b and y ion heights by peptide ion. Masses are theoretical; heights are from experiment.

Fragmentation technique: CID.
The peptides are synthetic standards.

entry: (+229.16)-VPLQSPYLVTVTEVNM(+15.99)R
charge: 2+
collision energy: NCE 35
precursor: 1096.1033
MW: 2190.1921
(329.239 : 2) (b1)
(667.434 : 2) (b4)
(754.466 : 3) (b5)
(765.356 : 1) (y6)
(931.988 : 2) (y16^2)
(965.472 : 3) (y8)
(1064.541 : 100) (y9)
(1127.666 : 1) (b8)
(1226.735 : 2) (b9)
(1426.851 : 1) (b11)
(1437.741 : 3) (y12)
(1524.773 : 2) (y13)
(1862.968 : 6) (y16)

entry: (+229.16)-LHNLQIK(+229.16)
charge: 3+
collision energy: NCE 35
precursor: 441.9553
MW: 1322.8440
(240.660 : 1) (b2^2)
(245.184 : 1) (y2^2)
(297.682 : 41) (b3^2)
(309.213 : 4) (y3^2)
(343.254 : 2) (b1)
(354.224 : 55) (b4^2)
(365.755 : 5) (y4^2)
(376.276 : 37) (y1)
(418.253 : 100) (b5^2)
(422.776 : 2) (y5^2)
(474.795 : 18) (b6^2)
(480.313 : 18) (b2)
(489.360 : 60) (y2)
(594.356 : 11) (b3)
(617.418 : 40) (y3)
(707.440 : 12) (b4)
(730.502 : 2) (y4)

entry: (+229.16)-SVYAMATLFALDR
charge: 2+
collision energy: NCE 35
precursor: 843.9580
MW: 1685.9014
(317.202 : 42) (b1)
(416.271 : 58) (b2)
(474.267 : 17) (y4)
(579.334 : 71) (b3)
(621.336 : 25) (y5)
(636.326 : 4) (y11^2)
(650.371 : 100) (b4)
(685.860 : 8) (y12^2)
(734.420 : 21) (y6)
(781.412 : 83) (b5)
(852.449 : 29) (b6)
(906.504 : 54) (y8)
(953.496 : 42) (b7)
(1037.545 : 58) (y9)
(1066.580 : 21) (b8)
(1108.582 : 75) (y10)
(1213.649 : 25) (b9)
(1271.645 : 92) (y11)
(1284.686 : 21) (b10)
(1370.714 : 38) (y12)
(1397.770 : 4) (b11)
(1512.797 : 58) (b12)

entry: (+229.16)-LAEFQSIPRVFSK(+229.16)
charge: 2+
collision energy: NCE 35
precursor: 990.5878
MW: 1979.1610
(343.254 : 22) (b1)
(376.276 : 17) (y1)
(414.291 : 21) (b2)
(463.308 : 11) (y2)
(481.803 : 2) (y6^2)
(538.345 : 2) (y7^2)
(543.334 : 52) (b3)
(581.861 : 4) (y8^2)
(610.376 : 13) (y3)
(636.369 : 7) (b9^2)
(645.890 : 3) (y9^2)
(685.903 : 2) (b10^2)
(690.402 : 25) (b4)
(709.445 : 14) (y4)
(719.424 : 27) (y10^2)
(759.438 : 7) (b11^2)
(783.946 : 4) (y11^2)
(802.954 : 5) (b12^2)
(818.461 : 39) (b5)
(819.464 : 38) (y12^2)
(865.546 : 6) (y5)
(905.493 : 56) (b6)
(962.598 : 100) (y6)
(1018.577 : 26) (b7)
(1075.682 : 18) (y7)
(1115.630 : 3) (b8)
(1162.715 : 34) (y8)
(1271.731 : 6) (b9)
(1290.773 : 16) (y9)
(1370.799 : 3) (b10)
(1437.842 : 31) (y10)
(1517.868 : 5) (b11)
(1566.884 : 12) (y11)
(1604.900 : 7) (b12)
(1637.921 : 24) (y12)

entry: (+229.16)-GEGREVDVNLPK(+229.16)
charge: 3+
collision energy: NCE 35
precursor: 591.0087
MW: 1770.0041
(237.168 : 3) (y2^2)
(287.192 : 1) (b1)
(315.182 : 6) (b4^2)
(376.276 : 12) (y1)
(379.703 : 5) (b5^2)
(416.234 : 9) (b2)
(429.238 : 4) (b6^2)
(457.779 : 1) (y6^2)
(473.328 : 66) (y2)
(486.751 : 100) (b7^2)
(536.285 : 8) (b8^2)
(593.307 : 12) (b9^2)
(649.885 : 28) (y9^2)
(678.396 : 18) (y10^2)
(698.375 : 2) (b11^2)
(700.456 : 8) (y4)
(742.917 : 3) (y11^2)
(799.524 : 52) (y5)
(914.551 : 2) (y6)
(972.495 : 4) (b7)
(1013.619 : 2) (y7)
(1071.563 : 1) (b8)
(1142.662 : 1) (y8)
(1185.606 : 2) (b9)
(1298.690 : 3) (b10)

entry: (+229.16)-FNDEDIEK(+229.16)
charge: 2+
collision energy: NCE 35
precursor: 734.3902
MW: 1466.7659
(376.276 : 32) (y1)
(377.239 : 12) (b1)
(491.282 : 8) (b2)
(505.318 : 14) (y2)
(606.308 : 100) (b3)
(618.402 : 92) (y3)
(850.378 : 88) (b5)
(862.472 : 68) (y5)
(963.462 : 9) (b6)
(977.499 : 8) (y6)
(1091.542 : 19) (y7)
(1092.505 : 28) (b7)

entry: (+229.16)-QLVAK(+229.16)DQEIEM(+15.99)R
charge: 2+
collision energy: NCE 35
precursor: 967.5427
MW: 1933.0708
(358.229 : 1) (b1)
(471.313 : 1) (b2)
(564.281 : 1) (y4)
(570.381 : 2) (b3)
(641.418 : 1) (b4)
(806.969 : 1) (b10^2)
(821.382 : 5) (y6)
(936.409 : 100) (y7)
(998.676 : 1) (b5)
(1113.703 : 15) (b6)
(1364.704 : 2) (y9)
(1370.804 : 2) (b8)
(1612.931 : 3) (b10)

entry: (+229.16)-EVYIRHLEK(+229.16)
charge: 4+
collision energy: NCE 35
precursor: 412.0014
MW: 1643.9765
(309.705 : 11) (y3^2)
(342.220 : 5) (y6^3)
(343.201 : 8) (b6^3)
(359.213 : 11) (b1)
(376.276 : 45) (y1)
(378.234 : 3) (y4^2)
(380.896 : 11) (b7^3)
(396.575 : 8) (y7^3)
(423.910 : 32) (b8^3)
(429.598 : 25) (y8^3)
(445.768 : 17) (b5^2)
(456.285 : 14) (y5^2)
(458.281 : 16) (b2)
(505.318 : 29) (y2)
(512.827 : 32) (y6^2)
(514.298 : 100) (b6^2)
(570.840 : 9) (b7^2)
(594.359 : 9) (y7^2)
(618.402 : 1) (y3)
(621.345 : 6) (b3)

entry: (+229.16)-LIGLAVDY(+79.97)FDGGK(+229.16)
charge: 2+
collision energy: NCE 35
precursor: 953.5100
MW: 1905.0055
(343.254 : 25) (b1)
(376.276 : 14) (y1)
(433.297 : 7) (y2)
(456.338 : 32) (b2)
(490.319 : 100) (y3)
(513.360 : 25) (b3)
(605.346 : 10) (y4)
(626.444 : 47) (b4)
(640.792 : 3) (y9^2)
(697.481 : 47) (b5)
(725.844 : 7) (y11^2)
(752.414 : 11) (y5)
(782.387 : 5) (y12^2)
(796.549 : 31) (b6)
(911.576 : 80) (b7)
(995.444 : 49) (y6)
(1110.471 : 33) (y7)
(1154.606 : 8) (b8)
(1209.539 : 37) (y8)
(1280.576 : 38) (y9)
(1301.674 : 9) (b9)
(1393.660 : 9) (y10)
(1416.701 : 83) (b10)
(1450.682 : 43) (y11)
(1473.723 : 4) (b11)
(1530.744 : 7) (b12)
(1563.766 : 20) (y12)

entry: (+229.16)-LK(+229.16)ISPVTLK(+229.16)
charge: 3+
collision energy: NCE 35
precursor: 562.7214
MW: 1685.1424
(343.254 : 5) (b1)
(350.760 : 27) (b2^2)
(376.276 : 24) (y1)
(393.768 : 17) (y5^2)
(407.302 : 47) (b3^2)
(437.284 : 19) (y6^2)
(450.818 : 100) (b4^2)
(489.360 : 19) (y2)
(499.344 : 6) (b5^2)
(548.878 : 44) (b6^2)
(590.407 : 46) (y3)
(599.402 : 17) (b7^2)
(655.944 : 6) (b8^2)
(672.455 : 8) (y8^2)
(689.476 : 9) (y4)
(700.512 : 3) (b2)
(786.529 : 55) (y5)
(813.596 : 4) (b3)
(873.561 : 16) (y6)
(900.628 : 6) (b4)
(986.645 : 4) (y7)
(1096.749 : 2) (b6)

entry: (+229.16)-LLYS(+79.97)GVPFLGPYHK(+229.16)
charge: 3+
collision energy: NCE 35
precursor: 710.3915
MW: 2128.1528
(257.171 : 11) (y2^2)
(338.703 : 3) (y3^2)
(343.254 : 9) (b1)
(376.276 : 34) (y1)
(387.229 : 29) (y4^2)
(415.740 : 39) (y5^2)
(456.338 : 6) (b2)
(472.282 : 24) (y6^2)
(513.335 : 29) (y2)
(545.816 : 7) (y7^2)
(594.342 : 100) (y8^2)
(619.402 : 25) (b3)
(643.877 : 6) (y9^2)
(672.387 : 85) (y10^2)
(676.398 : 14) (y3)
(755.886 : 3) (y11^2)
(773.451 : 29) (y4)
(786.400 : 2) (b4)
(830.472 : 45) (y5)
(837.418 : 5) (y12^2)
(843.422 : 8) (b5)
(877.449 : 7) (b13^2)
(893.960 : 12) (y13^2)
(942.490 : 74) (b6)
(943.556 : 78) (y6)
(1090.625 : 4) (y7)
(1186.611 : 6) (b8)
(1187.677 : 8) (y8)
(1299.695 : 7) (b9)
(1356.717 : 4) (b10)

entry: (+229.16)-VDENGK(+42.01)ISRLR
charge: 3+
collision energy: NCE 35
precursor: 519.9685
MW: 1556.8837
(175.119 : 16) (y1)
(222.656 : 1) (y3^2)
(288.203 : 5) (y2)
(322.714 : 2) (y5^2)
(329.239 : 6) (b1)
(407.767 : 3) (y6^2)
(436.277 : 27) (y7^2)
(444.266 : 44) (b2)
(457.743 : 8) (b6^2)
(493.299 : 61) (y8^2)
(514.285 : 100) (b7^2)
(531.336 : 5) (y4)
(557.801 : 33) (b8^2)
(573.308 : 21) (b3)
(615.333 : 13) (y10^2)
(635.851 : 43) (b9^2)
(644.420 : 5) (y5)
(687.351 : 7) (b4)
(692.393 : 61) (b10^2)
(744.373 : 13) (b5)
(914.478 : 7) (b6)
(1027.562 : 1) (b7)
(1114.594 : 1) (b8)

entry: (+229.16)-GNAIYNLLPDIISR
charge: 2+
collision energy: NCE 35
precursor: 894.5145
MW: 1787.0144
(262.151 : 1) (y2)
(287.192 : 4) (b1)
(375.235 : 4) (y3)
(401.235 : 18) (b2)
(472.272 : 39) (b3)
(488.319 : 100) (y4)
(585.356 : 47) (b4)
(602.340 : 2) (y10^2)
(603.346 : 4) (y5)
(658.882 : 2) (y11^2)
(700.399 : 63) (y6)
(748.419 : 31) (b5)
(813.483 : 30) (y7)
(862.462 : 46) (b6)
(926.567 : 17) (y8)
(975.546 : 64) (b7)
(1040.610 : 24) (y9)
(1088.630 : 93) (b8)
(1185.683 : 2) (b9)
(1203.673 : 58) (y10)
(1300.710 : 51) (b10)
(1316.757 : 33) (y11)
(1387.794 : 8) (y12)
(1413.794 : 4) (b11)
(1501.837 : 4) (y13)
(1526.878 : 3) (b12)
(1613.910 : 5) (b13)

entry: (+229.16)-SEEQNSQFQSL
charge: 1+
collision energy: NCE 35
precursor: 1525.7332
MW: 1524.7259
(446.245 : 4) (b2)
(575.287 : 12) (b3)
(703.346 : 16) (b4)
(817.389 : 27) (b5)
(904.421 : 21) (b6)
(951.453 : 2) (y8)
(1032.479 : 67) (b7)
(1179.548 : 63) (b8)
(1307.607 : 100) (b9)
(1394.639 : 47) (b10)